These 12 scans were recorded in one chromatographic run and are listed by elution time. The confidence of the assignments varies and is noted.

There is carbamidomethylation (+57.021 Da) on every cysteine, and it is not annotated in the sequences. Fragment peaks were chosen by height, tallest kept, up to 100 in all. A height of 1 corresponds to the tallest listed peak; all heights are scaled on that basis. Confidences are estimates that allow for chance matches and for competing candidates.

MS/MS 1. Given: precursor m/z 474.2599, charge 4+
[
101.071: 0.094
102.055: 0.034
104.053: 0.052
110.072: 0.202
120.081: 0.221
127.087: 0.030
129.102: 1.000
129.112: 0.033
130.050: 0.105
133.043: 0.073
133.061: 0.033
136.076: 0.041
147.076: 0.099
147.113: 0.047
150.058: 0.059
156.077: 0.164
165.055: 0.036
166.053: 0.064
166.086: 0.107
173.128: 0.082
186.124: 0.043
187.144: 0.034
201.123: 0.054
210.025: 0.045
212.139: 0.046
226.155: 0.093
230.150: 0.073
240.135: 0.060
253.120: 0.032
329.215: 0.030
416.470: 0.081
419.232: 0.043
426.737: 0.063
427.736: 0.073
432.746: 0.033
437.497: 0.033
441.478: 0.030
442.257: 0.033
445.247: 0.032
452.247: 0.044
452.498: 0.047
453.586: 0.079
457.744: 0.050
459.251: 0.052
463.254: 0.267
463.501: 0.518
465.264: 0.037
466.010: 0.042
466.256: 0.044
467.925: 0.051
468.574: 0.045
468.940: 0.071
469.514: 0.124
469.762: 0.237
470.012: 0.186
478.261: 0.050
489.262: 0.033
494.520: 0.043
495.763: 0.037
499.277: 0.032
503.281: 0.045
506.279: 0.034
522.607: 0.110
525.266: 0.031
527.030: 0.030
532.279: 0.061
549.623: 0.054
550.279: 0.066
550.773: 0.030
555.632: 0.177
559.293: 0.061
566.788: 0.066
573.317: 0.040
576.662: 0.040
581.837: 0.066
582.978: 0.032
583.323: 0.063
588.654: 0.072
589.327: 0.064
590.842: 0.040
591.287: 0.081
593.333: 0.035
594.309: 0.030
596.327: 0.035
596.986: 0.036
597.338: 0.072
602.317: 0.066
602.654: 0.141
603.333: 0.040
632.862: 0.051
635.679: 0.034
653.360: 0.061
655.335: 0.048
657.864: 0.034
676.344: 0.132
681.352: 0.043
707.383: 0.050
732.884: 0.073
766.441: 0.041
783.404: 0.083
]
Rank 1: TKVTICKDREGKPKSF (confident, 98%)
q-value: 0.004
Organism: Homo sapiens
Fragment annotation: y1 = 166.086; y2 = 253.120; y4 = 478.261; y9++ = 532.279; y10++ = 596.327; y11++ = 676.344; y12++ = 732.884; y13++ = 783.404; y13+++ = 522.607; y14+++ = 555.632; b2 = 230.150; b3 = 329.215; y5-NH3 = 589.327; y8-NH3++ = 466.256; b2-H2O = 212.139; precursor-H2O++++ = 469.762; precursor-NH3++++ = 470.012; imm E = 102.055; imm F = 120.081; imm R = 129.112; imm C(cam) = 133.043

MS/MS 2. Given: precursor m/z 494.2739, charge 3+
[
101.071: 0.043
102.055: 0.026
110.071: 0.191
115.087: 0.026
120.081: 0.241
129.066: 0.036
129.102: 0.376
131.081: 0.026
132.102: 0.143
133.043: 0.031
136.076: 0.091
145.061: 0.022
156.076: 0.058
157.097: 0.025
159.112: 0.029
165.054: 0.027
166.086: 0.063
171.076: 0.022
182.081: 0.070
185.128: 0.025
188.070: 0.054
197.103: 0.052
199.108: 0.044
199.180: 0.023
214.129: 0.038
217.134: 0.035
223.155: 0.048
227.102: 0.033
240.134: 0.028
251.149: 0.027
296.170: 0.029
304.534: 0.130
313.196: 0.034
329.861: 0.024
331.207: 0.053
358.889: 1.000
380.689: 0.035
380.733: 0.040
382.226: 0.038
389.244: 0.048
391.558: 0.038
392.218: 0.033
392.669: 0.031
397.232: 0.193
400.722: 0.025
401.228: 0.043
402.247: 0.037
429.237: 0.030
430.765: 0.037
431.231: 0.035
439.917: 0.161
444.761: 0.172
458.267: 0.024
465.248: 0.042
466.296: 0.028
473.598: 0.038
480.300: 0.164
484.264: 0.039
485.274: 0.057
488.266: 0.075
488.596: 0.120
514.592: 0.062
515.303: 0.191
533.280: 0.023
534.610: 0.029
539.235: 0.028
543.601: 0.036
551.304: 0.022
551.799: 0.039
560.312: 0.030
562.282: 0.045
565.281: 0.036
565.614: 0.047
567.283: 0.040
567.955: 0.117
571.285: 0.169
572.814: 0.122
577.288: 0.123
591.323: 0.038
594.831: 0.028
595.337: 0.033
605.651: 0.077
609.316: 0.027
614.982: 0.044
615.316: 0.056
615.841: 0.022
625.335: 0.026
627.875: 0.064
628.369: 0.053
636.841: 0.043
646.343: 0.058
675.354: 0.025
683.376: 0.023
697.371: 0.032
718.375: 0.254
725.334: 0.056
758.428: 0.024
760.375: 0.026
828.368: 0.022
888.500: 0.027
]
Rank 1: unassigned

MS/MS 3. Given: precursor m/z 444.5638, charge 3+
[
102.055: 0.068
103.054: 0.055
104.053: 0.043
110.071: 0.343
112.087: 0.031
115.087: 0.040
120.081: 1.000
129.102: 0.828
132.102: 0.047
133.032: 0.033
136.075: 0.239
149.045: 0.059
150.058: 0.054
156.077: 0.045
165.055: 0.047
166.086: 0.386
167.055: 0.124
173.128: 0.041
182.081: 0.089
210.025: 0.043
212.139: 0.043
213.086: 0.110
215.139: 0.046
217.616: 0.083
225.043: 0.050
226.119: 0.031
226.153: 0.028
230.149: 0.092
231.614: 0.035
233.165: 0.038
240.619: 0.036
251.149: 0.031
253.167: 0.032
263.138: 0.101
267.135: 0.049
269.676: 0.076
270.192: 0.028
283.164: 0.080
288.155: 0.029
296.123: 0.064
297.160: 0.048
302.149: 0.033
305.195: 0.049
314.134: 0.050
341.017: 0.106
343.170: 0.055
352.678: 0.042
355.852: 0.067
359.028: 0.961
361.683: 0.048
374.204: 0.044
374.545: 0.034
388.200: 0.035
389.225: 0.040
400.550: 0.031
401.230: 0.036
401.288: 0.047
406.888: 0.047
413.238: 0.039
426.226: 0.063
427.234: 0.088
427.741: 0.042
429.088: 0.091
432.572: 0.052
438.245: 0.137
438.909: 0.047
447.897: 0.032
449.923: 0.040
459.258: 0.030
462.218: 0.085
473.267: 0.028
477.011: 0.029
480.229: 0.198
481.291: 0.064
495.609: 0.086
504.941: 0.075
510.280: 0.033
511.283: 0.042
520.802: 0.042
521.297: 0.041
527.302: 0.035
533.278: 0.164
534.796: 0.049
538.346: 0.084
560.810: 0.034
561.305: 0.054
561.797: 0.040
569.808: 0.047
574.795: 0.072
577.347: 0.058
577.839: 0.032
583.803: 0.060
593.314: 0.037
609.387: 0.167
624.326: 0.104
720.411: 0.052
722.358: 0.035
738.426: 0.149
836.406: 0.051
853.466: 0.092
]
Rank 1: TKNKMLHPDTF (tentative, 55%); alternatively something else (tentative, 45%)
Fragment annotation: y1 = 166.086; y2 = 267.135; b2 = 230.149; b7 = 853.466; b7++ = 427.234; b9++ = 533.278; b10++ = 583.803; b2-H2O = 212.139; b10-H2O++ = 574.795; internal PDT-H2O = 296.123; internal PDT = 314.134; imm M = 104.053; imm H = 110.071; imm F = 120.081

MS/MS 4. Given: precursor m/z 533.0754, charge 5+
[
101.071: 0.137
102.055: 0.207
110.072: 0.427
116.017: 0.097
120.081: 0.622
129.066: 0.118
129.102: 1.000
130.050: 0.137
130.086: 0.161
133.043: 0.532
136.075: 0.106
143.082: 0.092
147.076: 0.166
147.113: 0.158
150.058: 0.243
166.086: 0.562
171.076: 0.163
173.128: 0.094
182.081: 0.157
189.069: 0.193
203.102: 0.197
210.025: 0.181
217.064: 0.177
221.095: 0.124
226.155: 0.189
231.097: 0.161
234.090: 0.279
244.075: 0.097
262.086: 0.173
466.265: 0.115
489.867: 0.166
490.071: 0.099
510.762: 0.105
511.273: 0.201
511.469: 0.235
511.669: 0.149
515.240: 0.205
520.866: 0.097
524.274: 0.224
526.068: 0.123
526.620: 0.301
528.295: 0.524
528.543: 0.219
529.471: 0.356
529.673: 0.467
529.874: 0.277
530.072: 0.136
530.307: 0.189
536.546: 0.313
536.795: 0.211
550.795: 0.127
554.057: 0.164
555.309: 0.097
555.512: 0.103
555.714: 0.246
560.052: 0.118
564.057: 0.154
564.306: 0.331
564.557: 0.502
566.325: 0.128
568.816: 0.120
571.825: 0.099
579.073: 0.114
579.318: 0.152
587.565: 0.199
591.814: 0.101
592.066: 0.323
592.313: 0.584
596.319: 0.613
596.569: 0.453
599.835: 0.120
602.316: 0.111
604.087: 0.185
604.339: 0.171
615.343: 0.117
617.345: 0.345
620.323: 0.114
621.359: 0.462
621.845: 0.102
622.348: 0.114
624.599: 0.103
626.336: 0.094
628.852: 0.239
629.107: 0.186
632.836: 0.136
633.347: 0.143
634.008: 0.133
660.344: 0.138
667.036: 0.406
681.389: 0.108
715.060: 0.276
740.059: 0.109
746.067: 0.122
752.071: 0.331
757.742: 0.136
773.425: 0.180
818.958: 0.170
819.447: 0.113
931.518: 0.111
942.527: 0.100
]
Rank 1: CTEQGSHPKFQKPKQLKDKTEF (fairly confident, 95%)
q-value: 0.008
Organism: Homo sapiens
Fragment annotation: y1 = 166.086; y4 = 524.274; y9++ = 568.816; y10++ = 617.345; y11++ = 681.389; y13++ = 818.958; y15++ = 931.518; y15+++ = 621.359; y16+++ = 667.036; y18+++ = 715.060; y19+++ = 757.742; b2 = 262.086; b2-H2O = 244.075; a1 = 133.043; a2 = 234.090; precursor-H2O^5 = 529.471; precursor-NH3^5 = 529.673; imm Q = 101.071; imm E = 102.055; imm H = 110.072; imm F = 120.081; precursor-NH3^5 iso1 = 529.874; precursor-NH3^5 iso2 = 530.072

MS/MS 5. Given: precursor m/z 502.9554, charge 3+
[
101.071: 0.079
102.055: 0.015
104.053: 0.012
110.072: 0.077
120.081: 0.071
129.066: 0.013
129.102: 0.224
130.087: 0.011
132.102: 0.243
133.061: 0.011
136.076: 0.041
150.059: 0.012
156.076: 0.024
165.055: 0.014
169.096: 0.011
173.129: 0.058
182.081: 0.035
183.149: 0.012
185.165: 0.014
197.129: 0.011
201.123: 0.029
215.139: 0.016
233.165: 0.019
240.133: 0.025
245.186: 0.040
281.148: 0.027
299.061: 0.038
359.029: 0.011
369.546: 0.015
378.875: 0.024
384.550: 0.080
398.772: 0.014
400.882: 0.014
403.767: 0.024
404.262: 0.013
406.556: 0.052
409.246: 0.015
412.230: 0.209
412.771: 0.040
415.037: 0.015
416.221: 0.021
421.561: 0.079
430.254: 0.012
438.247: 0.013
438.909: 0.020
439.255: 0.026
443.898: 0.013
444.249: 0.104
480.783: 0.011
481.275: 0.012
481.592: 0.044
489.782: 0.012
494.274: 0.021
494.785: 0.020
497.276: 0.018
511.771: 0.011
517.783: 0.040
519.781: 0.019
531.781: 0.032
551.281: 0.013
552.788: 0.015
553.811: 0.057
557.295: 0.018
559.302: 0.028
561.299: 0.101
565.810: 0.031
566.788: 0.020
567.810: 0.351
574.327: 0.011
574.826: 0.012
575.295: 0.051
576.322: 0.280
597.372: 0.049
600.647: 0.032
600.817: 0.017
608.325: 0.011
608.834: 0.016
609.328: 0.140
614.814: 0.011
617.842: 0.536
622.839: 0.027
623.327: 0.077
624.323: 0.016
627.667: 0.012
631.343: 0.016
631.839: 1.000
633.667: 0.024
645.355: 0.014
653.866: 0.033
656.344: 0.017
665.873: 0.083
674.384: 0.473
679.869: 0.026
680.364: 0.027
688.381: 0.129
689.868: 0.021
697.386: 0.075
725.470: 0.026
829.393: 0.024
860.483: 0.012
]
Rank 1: ISHRNIREQQIL (confident, 98%)
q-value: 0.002
Organism: Homo sapiens
Fragment annotation: y1 = 132.102; y2 = 245.186; y10++ = 653.866; y11++ = 697.386; b2 = 201.123; b5 = 608.325; b7++ = 439.255; b9++ = 567.810; b10++ = 631.839; b11++ = 688.381; y10-NH3++ = 645.355; b7-NH3 = 860.483; b7-H2O++ = 430.254; b9-NH3++ = 559.302; b10-H2O++ = 622.839; b10-NH3++ = 623.327; b11-NH3++ = 679.869; a2 = 173.129; precursor-NH3+++ = 497.276; imm Q = 101.071; imm E = 102.055; imm H = 110.072

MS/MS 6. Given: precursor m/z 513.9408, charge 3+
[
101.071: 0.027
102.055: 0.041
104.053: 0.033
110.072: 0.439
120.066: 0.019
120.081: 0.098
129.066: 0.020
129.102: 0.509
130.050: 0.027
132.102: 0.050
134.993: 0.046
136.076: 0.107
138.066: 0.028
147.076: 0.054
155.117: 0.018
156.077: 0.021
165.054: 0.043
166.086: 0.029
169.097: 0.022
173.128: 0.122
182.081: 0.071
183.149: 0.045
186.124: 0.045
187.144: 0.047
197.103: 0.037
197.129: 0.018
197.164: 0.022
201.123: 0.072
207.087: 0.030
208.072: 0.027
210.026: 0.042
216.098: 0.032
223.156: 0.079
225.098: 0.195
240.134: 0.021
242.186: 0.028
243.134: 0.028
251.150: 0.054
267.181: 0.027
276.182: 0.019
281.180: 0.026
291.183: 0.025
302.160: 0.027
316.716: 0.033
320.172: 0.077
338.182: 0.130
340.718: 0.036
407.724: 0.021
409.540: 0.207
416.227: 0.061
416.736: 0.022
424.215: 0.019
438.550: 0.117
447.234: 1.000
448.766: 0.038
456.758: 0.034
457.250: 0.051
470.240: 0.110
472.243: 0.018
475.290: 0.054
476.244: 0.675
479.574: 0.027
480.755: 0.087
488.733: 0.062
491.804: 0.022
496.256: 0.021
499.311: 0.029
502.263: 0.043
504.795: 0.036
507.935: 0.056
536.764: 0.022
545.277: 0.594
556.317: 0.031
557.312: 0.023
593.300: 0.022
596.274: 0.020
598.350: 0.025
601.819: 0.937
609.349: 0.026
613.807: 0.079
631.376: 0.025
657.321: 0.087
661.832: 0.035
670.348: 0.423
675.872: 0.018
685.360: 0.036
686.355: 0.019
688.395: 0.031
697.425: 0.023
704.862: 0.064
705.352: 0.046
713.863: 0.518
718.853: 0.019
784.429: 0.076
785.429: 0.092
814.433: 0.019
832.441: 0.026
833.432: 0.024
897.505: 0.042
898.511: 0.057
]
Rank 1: ISHIEECVRRQL (confident, 98%)
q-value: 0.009
Organism: Homo sapiens
Fragment annotation: y1 = 132.102; y7++ = 480.755; y8++ = 545.277; y9++ = 601.819; y10++ = 670.348; y10+++ = 447.234; y11++ = 713.863; y11+++ = 476.244; b2 = 201.123; b3 = 338.182; b11++ = 704.862; y2-NH3 = 243.134; y6-NH3 = 814.433; y6-NH3++ = 407.724; y7-NH3++ = 472.243; y8-NH3++ = 536.764; y9-NH3++ = 593.300; y10-NH3++ = 661.832; y11-NH3++ = 705.352; b3-H2O = 320.172; a2 = 173.128; precursor-H2O+++ = 507.935; internal SH-CO = 197.103; internal SH-H2O = 207.087; internal HI-CO = 223.156; internal SH = 225.098; internal HI = 251.150; imm Q = 101.071; imm E = 102.055; imm H = 110.072

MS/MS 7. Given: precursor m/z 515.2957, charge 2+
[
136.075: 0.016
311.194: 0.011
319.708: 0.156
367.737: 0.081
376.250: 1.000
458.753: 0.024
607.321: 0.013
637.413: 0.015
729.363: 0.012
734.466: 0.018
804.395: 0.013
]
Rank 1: YDPPRRLL (tentative, 60%); alternatively something else (tentative, 40%)
Fragment annotation: y6++ = 376.250; y5-NH3 = 637.413; y6-NH3 = 734.466; y6-NH3++ = 367.737; imm Y = 136.075

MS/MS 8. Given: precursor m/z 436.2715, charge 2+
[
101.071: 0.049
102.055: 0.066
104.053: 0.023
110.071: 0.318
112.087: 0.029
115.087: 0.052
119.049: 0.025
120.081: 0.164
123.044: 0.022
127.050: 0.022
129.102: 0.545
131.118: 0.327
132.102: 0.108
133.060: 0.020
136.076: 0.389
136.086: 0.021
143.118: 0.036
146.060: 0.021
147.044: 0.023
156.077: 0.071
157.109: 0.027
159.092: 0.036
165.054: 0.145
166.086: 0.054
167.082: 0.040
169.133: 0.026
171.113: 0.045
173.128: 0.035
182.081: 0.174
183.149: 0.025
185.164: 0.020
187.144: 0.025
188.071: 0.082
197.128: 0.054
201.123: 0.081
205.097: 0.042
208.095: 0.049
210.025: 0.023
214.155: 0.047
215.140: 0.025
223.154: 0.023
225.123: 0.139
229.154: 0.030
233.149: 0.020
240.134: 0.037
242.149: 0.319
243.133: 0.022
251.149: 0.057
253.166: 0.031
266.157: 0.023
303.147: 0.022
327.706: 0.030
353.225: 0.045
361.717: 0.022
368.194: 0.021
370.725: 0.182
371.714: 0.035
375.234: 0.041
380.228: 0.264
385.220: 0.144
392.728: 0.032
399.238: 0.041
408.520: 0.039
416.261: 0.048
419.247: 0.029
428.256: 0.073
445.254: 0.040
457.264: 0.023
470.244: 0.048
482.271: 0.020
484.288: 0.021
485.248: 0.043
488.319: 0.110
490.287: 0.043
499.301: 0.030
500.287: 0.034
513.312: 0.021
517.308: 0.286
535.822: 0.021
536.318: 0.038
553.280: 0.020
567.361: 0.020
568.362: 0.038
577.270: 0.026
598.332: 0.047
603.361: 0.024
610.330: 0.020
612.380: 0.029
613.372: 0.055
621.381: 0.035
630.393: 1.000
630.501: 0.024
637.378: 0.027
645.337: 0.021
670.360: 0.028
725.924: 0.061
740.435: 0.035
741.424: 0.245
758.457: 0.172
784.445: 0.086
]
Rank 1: LQLTRQL (fairly confident, 95%)
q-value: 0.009
Organism: Homo sapiens
Fragment annotation: y1 = 132.102; y3 = 416.261; y4 = 517.308; y5 = 630.393; y6 = 758.457; b2 = 242.149; b5 = 612.380; b6 = 740.435; b6++ = 370.725; y2-NH3 = 243.133; y3-NH3 = 399.238; y4-H2O = 499.301; y4-NH3 = 500.287; y5-NH3 = 613.372; y6-NH3 = 741.424; b2-NH3 = 225.123; b6-H2O++ = 361.717; a2 = 214.155; imm Q = 101.071; imm R-NH3 = 112.087

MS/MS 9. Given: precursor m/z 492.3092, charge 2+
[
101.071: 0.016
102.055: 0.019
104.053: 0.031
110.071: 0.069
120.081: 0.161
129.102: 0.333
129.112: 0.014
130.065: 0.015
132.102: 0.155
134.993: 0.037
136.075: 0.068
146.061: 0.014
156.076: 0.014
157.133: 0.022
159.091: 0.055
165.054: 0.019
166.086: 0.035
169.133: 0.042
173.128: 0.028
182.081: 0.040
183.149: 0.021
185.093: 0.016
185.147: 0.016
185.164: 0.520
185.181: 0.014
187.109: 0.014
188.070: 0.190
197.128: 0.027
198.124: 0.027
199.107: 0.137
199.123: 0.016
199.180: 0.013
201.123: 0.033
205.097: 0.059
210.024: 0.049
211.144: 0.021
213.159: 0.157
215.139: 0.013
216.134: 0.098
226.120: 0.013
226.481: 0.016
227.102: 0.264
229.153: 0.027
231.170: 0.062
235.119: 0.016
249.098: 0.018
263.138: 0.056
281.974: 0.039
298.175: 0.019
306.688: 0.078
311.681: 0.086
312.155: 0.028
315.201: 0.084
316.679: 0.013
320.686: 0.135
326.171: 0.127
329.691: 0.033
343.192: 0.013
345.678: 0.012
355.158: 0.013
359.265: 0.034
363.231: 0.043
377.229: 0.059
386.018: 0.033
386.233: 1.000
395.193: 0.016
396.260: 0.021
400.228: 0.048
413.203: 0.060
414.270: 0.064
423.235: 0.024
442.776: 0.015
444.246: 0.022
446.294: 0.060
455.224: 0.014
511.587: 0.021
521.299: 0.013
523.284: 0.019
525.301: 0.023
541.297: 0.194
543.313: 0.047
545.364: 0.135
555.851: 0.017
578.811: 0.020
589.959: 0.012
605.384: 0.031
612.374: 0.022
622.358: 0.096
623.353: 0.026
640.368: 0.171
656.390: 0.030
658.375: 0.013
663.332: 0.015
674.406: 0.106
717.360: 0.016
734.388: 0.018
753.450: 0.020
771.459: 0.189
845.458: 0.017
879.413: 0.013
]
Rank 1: VLPEVSKVL (confident, 99%)
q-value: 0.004
Organism: Homo sapiens
Fragment annotation: y1 = 132.102; y2 = 231.170; y3 = 359.265; y4 = 446.294; y5 = 545.364; y6 = 674.406; y7 = 771.459; y7++ = 386.233; y8++ = 442.776; b2 = 213.159; b7 = 753.450; b7++ = 377.229; y4-NH3++ = 215.139; y6-H2O = 656.390; a2 = 185.164; internal VSK = 315.201; internal PEV = 326.171; internal PEVS = 413.203; internal VSKV = 414.270; internal EVSK = 444.246; internal PEVSK = 541.297; internal PEVSKV = 640.368; imm E = 102.055

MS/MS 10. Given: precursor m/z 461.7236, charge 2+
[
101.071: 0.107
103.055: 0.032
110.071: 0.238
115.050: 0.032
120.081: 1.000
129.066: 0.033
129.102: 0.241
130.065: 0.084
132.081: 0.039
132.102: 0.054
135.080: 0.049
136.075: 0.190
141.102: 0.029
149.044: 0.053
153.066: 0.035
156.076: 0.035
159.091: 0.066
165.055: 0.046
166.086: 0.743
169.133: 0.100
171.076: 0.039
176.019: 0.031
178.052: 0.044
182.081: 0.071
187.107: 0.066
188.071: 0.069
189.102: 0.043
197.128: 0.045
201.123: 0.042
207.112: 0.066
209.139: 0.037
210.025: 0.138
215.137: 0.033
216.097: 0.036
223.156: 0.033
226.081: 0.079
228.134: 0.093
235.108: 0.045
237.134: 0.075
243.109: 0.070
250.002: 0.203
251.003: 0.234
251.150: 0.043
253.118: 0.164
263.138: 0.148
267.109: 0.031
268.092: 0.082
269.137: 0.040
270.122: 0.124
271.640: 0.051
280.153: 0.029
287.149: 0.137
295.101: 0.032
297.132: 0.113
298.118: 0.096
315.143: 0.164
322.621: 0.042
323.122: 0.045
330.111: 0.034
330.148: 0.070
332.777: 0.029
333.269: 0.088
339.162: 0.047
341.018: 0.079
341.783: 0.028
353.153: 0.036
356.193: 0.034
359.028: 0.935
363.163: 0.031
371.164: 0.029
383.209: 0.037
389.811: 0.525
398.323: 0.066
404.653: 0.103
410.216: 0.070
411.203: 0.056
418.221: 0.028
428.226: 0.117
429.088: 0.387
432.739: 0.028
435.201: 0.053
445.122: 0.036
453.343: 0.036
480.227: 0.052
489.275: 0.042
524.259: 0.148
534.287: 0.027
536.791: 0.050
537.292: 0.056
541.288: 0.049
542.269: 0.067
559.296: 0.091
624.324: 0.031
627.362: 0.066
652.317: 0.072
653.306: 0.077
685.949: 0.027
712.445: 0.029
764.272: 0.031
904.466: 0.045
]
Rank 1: QWINQSF (fairly confident, 90%)
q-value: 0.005
Organism: Homo sapiens
Fragment annotation: y1 = 166.086; y2 = 253.118; b2 = 315.143; b3 = 428.226; b4 = 542.269; y2-H2O = 235.108; y3-H2O = 363.163; b2-H2O = 297.132; b2-NH3 = 298.118; b3-H2O = 410.216; b3-NH3 = 411.203; b4-H2O = 524.259; b5-H2O = 652.317; b5-NH3 = 653.306; a1 = 101.071; a2 = 287.149; internal INQ = 356.193; imm F = 120.081; imm W = 159.091

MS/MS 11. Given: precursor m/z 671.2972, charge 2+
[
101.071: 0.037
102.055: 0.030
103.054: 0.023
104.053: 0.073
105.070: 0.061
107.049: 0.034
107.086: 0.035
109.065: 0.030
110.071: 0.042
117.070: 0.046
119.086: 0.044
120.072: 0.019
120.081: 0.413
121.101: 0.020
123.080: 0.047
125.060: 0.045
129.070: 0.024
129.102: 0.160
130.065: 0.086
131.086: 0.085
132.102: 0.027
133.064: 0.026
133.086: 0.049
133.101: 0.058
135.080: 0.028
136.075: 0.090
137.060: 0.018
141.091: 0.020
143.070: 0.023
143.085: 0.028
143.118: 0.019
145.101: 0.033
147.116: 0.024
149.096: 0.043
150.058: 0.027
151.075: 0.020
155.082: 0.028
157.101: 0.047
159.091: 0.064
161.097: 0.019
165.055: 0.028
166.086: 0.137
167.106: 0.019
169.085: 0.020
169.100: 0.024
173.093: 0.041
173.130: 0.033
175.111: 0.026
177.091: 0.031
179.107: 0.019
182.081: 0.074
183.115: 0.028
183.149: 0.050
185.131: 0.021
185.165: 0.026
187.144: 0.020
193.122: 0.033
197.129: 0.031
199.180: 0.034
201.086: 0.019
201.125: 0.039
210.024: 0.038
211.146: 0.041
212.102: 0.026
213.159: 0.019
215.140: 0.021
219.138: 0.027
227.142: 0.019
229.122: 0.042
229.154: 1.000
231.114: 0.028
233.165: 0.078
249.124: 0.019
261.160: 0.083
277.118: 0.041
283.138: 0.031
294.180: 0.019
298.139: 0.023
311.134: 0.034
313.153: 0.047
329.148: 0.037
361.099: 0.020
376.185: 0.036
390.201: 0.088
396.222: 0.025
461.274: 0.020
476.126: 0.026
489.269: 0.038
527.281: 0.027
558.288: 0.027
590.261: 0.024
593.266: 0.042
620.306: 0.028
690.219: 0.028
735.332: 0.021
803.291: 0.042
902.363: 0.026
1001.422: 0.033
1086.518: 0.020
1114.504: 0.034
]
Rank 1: IFEVMDCSMPL (fairly confident, 95%)
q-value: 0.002
Organism: Homo sapiens
Fragment annotation: y1 = 132.102; y2 = 229.154; b2 = 261.160; b3 = 390.201; b4 = 489.269; b5 = 620.306; b6 = 735.332; y2-H2O = 211.146; a2 = 233.165; a4 = 461.274; internal FEV = 376.185; imm E = 102.055; imm M = 104.053; imm F = 120.081

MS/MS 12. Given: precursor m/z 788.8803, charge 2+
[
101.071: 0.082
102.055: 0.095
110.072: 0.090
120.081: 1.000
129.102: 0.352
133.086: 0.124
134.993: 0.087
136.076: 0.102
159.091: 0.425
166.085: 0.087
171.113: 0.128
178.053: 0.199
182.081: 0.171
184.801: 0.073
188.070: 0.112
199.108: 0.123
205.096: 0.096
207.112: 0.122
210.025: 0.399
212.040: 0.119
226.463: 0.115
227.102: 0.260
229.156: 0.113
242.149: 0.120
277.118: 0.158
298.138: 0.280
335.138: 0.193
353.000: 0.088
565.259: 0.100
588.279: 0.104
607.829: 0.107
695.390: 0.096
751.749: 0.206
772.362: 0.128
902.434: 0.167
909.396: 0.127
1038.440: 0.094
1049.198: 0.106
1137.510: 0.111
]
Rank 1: no confident match

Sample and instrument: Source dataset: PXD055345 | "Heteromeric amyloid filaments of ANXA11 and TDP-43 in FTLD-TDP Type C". Organism(s): Homo sapiens. Experimental condition: material: prefrontal cortex, sarkosyl-insoluble filament extract; clinical group: FTLD-TDP type C; extract: sarkosyl-insoluble, chymotrypsin digest; fraction: 4. The digest was prepared with chymotrypsin. Instrument: Q Exactive Plus (fragmentation by HCD).